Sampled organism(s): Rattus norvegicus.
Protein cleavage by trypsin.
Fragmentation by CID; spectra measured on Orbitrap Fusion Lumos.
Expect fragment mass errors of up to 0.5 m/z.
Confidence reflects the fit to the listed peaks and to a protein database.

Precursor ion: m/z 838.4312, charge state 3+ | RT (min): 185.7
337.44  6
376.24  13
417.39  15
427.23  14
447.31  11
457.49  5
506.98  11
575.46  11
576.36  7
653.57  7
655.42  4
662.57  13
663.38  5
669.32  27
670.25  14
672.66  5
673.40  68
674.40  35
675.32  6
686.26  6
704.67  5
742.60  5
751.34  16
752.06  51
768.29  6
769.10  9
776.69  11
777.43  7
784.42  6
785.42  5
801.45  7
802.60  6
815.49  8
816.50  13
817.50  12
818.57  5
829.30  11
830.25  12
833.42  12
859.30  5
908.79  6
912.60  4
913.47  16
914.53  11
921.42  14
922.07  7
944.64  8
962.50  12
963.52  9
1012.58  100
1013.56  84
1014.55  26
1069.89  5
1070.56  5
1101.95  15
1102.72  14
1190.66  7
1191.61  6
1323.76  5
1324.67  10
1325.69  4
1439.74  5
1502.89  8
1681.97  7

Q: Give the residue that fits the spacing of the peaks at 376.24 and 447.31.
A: Gap of 71.07 observed, consistent with residue mass 71.04 for alanine (A).

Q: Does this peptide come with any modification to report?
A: Yes, report a TMT 6/10/11-plex tag on the N-terminus, carbamidomethylation on C15 and a TMT 6/10/11-plex tag on K19.

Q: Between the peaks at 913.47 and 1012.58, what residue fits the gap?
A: Between the peaks lies a gap of 99.11, matching valine (V), for which the residue mass is 99.07.

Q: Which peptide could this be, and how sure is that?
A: (tmt)-GPSVDVEVPDVDLEC(cam)PEAK(tmt) (confidence 0.99)

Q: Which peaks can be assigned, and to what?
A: 376.24: y1 | 447.31: y2 | 673.40: y4 | 337.44: y4++ | 833.42: y5 | 417.39: y5++ | 962.50: y6 | 1190.66: y8 | 751.34: y11++ | 784.42: b6 | 913.47: b7 | 1012.58: b8 | 506.98: b8++ | 1323.76: b11 | 662.57: b11++ | 776.69: b13++ | 921.42: b15++ | 655.42: y4-H2O | 815.49: y5-H2O | 816.50: y5-NH3 | 653.57: b11-H2O++ | 674.40: y4 isotope | 914.53: b7 isotope | 963.52: y6 isotope | 1191.61: y8 isotope